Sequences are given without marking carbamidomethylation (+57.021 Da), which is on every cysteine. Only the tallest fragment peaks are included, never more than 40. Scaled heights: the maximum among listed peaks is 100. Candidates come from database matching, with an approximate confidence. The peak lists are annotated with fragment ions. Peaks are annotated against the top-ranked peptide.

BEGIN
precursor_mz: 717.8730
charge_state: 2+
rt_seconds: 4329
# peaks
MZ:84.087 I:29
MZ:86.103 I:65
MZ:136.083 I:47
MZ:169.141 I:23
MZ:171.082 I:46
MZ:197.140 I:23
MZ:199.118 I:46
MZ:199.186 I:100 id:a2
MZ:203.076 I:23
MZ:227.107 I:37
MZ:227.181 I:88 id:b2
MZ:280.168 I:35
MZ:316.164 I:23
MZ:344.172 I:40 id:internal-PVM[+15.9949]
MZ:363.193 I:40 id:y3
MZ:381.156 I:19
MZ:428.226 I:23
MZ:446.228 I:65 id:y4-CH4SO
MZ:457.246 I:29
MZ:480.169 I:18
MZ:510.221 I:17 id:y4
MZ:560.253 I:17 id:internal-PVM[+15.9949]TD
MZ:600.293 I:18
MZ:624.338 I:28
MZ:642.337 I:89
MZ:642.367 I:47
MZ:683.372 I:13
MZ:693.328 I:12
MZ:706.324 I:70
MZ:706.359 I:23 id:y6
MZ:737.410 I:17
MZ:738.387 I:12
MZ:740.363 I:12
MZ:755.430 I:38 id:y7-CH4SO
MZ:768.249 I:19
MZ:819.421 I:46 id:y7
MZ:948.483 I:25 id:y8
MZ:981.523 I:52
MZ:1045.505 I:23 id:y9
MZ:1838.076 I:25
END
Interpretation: ILYPELPVM[+15.9949]TDK, 65% or IIYPELPVM[+15.9949]TDK, 35%
These differ only by I and L, which have the same mass.
Neutral mass: 1433.731 Da

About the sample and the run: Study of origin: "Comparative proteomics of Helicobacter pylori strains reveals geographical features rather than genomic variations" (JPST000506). Sample details: organism: Helicobacter pylori. Enzymatic digestion was performed using trypsin.